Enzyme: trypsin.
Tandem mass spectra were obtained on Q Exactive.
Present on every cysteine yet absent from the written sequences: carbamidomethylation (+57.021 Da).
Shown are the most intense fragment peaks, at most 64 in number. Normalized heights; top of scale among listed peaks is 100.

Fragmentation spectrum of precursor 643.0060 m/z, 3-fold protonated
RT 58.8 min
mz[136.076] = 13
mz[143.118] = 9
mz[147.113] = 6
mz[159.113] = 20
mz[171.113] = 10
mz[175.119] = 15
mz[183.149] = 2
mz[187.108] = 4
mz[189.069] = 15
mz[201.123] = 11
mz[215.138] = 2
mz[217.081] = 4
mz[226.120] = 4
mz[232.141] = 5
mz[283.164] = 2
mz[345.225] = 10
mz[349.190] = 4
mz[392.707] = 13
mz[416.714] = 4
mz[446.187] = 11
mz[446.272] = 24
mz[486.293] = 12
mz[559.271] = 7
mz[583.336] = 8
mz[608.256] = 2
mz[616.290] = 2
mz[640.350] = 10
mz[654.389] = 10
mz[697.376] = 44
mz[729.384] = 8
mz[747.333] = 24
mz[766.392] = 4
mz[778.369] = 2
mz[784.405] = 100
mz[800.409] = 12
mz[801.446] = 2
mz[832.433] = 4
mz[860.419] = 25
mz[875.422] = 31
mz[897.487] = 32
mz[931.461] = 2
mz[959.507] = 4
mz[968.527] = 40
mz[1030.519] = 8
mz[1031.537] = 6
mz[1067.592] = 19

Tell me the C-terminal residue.
Arginine, written R.

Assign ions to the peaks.
175.119	y(1)
232.141	y(2)
345.225	y(3)
446.272	y(4)
583.336	y(5)
640.350	y(6)
697.376	y(7)
349.190	y(7)++
784.405	y(8)
392.707	y(8)++
897.487	y(9)
968.527	y(10)
1067.592	y(11)
189.069	b(2)
747.333	b(7)
860.419	b(8)
1030.519	b(10)
283.164	y(5)-H2O++
766.392	y(8)-H2O
143.118	GL-CO internal
171.113	GL internal
201.123	LS internal
215.138	TL internal
446.187	SDKD internal

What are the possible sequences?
{"MGLSDKDIVALSGGHTLGR": 0.99}

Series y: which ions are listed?
y1, y2, y3, y4, y5, y6, y7, y8, y9, y10 and y11.

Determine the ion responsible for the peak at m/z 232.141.
That's y(2) at m/z 232.141, in other words the last 2 residues (GR), charge 1+.

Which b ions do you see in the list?
b2, b7, b8 and b10.